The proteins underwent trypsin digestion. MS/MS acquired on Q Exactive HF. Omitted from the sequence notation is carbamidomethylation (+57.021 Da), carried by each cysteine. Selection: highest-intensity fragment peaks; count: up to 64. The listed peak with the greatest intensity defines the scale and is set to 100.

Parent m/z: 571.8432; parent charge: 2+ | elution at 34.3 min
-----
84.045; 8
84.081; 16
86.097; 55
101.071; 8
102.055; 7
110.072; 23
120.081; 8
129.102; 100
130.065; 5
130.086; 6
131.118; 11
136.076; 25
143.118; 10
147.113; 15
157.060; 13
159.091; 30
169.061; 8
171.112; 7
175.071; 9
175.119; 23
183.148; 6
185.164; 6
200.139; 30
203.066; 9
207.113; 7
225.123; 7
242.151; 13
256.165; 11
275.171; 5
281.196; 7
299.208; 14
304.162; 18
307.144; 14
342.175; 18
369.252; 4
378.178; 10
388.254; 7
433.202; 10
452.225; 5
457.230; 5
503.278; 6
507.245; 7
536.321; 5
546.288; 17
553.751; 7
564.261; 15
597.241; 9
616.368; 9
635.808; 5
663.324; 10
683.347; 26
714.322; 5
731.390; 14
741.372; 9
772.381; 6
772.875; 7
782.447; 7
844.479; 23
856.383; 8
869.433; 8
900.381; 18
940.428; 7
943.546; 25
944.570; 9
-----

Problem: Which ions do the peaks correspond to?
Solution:
147.11: y1
275.17: y2
388.25: y3
503.28: y4
616.37: y5
731.39: y6
844.48: y7
943.55: y8
536.32: y9++
200.14: b2
299.21: b3
129.10: y1-H2O
130.09: y1-NH3
281.20: b3-H2O
457.23: LDID internal
84.05: Q-NH3 immonium
84.08: K-NH3 immonium
86.10: L/I immonium
101.07: Q immonium

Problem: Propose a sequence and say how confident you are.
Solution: AKVLDIDLQK
Reliability: 99%
Other candidates: -

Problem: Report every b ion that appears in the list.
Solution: b2 and b3.